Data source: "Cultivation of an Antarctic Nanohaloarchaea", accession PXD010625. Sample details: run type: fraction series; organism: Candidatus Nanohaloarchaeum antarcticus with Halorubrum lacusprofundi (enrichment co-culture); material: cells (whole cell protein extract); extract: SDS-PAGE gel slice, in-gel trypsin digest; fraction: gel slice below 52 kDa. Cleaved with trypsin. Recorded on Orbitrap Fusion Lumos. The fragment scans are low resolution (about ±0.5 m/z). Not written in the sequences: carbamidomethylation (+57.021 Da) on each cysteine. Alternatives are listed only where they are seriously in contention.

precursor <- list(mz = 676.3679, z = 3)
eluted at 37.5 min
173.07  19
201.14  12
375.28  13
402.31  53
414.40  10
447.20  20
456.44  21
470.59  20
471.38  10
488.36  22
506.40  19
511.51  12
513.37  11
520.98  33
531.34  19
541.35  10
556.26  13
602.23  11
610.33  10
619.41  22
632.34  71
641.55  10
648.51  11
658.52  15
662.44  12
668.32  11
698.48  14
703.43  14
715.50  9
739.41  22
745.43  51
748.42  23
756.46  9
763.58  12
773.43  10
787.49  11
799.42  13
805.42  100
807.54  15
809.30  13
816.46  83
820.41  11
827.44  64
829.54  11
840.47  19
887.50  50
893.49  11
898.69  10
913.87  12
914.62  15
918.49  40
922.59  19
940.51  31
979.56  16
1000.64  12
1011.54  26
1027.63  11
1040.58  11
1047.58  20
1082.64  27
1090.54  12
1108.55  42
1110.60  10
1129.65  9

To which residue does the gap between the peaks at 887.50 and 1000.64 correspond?
Observed 113.14, residue mass 113.08, matched to leucine or isoleucine (L/I).

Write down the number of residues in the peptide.
20 amino acid residues.

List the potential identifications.
TVPIVGTTEELAAITEPGTK
Certainty: 99%

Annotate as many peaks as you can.
173.07 a2+ | 201.14 b2+ | 402.31 y4+ | 531.34 y5+ | 632.34 y6+ | 668.32 b7+ | 698.48 b14++ | 745.43 y7+ | 799.42 y8-NH3+ | 816.46 y8+ | 887.50 y9+ | 1000.64 y10+ | 1027.63 b10+ | 1129.65 y11+